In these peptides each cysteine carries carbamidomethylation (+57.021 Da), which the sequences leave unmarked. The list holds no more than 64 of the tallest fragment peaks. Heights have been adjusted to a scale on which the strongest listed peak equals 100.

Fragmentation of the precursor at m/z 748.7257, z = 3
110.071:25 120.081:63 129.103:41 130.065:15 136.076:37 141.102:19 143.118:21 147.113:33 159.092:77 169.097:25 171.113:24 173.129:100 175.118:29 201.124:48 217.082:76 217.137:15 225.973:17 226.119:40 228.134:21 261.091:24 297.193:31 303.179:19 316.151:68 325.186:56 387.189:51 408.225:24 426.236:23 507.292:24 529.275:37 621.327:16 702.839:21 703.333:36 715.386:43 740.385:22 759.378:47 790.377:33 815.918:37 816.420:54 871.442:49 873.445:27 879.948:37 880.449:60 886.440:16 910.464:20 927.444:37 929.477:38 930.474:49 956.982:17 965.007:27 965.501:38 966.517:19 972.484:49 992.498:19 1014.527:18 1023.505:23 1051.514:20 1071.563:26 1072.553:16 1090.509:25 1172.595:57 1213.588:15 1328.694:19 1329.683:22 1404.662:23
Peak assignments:
110.071	imm. H
120.081	imm. F
136.076	imm. Y
175.118	y1
217.082	b2
303.179	y2
316.151	b3
387.189	b4
529.275	y4
702.839	y11(2+)
759.378	y12(2+)
790.377	y6
815.918	y13(2+)
816.420	y13(2+)+i
871.442	y14-NH3(2+)
879.948	y14(2+)
880.449	y14(2+)+i
927.444	y7
929.477	y15(2+)
965.007	y16(2+)
965.501	y16(2+)+i
1014.527	y17(2+)
1090.509	y8
1404.662	y11
Best match: TDVAVQIISNLYHNFPEQR
Chance of being right: 0.90
Modified residues: none | Theoretical neutral mass: 2243.1335 Da | Precursor mass error: +9.7 ppm | Bond coverage: 13 of 18 | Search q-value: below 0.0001 | Order taken from the database: T1-D2, S9-L11, N14-F15, P16-E17

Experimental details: Source organism: Scophthalmus maximus. The digesting enzyme was trypsin. Acquisition details: instrument Q Exactive HF, fragmentation HCD.